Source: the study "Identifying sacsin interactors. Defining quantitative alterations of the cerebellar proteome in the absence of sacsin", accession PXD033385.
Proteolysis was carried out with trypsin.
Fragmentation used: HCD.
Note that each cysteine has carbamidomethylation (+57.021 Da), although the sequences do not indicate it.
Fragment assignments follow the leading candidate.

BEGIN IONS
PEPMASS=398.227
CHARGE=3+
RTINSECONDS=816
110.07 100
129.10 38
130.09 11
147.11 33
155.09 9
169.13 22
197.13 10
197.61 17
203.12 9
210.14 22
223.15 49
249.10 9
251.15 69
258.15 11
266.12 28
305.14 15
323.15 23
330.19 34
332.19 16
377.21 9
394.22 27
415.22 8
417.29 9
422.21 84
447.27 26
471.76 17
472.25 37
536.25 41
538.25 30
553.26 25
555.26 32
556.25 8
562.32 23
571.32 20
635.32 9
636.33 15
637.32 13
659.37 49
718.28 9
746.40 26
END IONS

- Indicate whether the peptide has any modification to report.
  Nope.

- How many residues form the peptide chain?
  Residue count: 11.

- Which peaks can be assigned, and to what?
  y1 147.11, y3 377.21, y5 562.32, y6 659.37, y6^2+ 330.19, y7 746.40, y9^2+ 471.76, b2 251.15, b4 447.27, y1-H2O 129.10, y1-NH3 130.09, y2-H2O 258.15, a2 223.15, internal-PV-CO 169.13, internal-PV 197.13, imm H 110.07

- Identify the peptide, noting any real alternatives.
  HLPVSPGKTEK [very strong]

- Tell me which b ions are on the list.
  b2 and b4.

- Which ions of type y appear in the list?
  y1, y3, y5, y6, y7 and y9.